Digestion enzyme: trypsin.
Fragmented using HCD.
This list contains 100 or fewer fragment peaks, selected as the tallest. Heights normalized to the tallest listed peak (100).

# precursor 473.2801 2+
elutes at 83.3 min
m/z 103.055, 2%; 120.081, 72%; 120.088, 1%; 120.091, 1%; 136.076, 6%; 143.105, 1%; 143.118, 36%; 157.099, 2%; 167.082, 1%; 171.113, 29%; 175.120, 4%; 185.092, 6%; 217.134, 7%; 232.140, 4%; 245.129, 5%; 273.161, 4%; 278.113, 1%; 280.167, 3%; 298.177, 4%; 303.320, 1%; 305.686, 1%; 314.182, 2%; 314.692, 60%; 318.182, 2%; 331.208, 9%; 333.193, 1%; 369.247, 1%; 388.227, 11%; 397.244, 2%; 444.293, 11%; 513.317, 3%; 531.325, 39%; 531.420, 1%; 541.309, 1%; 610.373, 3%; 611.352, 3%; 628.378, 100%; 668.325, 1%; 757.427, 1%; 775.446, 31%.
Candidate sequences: not identified
Measured neutral mass: 944.546 Da